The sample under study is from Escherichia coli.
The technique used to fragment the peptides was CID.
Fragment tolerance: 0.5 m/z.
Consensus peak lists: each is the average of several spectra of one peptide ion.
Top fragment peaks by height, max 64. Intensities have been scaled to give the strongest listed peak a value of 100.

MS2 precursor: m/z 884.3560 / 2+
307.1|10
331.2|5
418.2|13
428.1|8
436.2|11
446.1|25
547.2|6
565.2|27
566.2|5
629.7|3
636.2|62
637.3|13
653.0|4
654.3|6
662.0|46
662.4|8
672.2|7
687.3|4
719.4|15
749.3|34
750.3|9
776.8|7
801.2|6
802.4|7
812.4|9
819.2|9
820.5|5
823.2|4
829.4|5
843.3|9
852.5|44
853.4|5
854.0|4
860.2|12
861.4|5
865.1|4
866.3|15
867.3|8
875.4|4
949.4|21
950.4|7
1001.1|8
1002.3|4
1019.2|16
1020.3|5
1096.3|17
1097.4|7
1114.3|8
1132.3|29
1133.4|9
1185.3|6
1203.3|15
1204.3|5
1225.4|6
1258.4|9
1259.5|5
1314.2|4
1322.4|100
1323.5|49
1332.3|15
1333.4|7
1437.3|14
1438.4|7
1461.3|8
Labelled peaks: 307.1 (y2) | 331.2 (b4) | 418.2 (a5 or y3-H2O) | 428.1 (b5-H2O) | 436.2 (y3) | 446.1 (b5) | 547.2 (y4-H2O) | 565.2 (y4) | 566.2 (y4 M+1) | 636.2 (y5) | 637.3 (y5 M+1) | 654.3 (b7-H2O) | 662.0 (y11++) | 672.2 (b7) | 719.4 (y12++) | 749.3 (y6) | 750.3 (y6 M+1) | 776.8 (y13++) | 801.2 (b8-H2O) | 812.4 (y14++) | 819.2 (b8) | 860.2 (y7-H2O) | 875.4 (prec-H2O++) | 949.4 (y8) | 950.4 (y8 M+1) | 1019.2 (b10) | 1020.3 (b10 M+1) | 1096.3 (y9) | 1097.4 (y9 M+1) | 1114.3 (b11-H2O) | 1132.3 (b11) | 1133.4 (b11 M+1) | 1185.3 (b12-H2O) | 1203.3 (b12) | 1204.3 (b12 M+1) | 1225.4 (y10) | 1322.4 (y11) | 1323.5 (y11 M+1) | 1332.3 (b13) | 1333.4 (b13 M+1) | 1437.3 (y12) | 1438.4 (y12 M+1) | 1461.3 (b14)
Top candidate: SGADDPEM(+15.99)AEIAEEC(+57.02)K [99%]
Formula: C69H110N18O32S2; Bond coverage: 12 of 15; Protein: Ribonucleoside-diphosphate reductase 1 subunit beta (nrdB, P69924); Location: 255-270; Taxon: Escherichia coli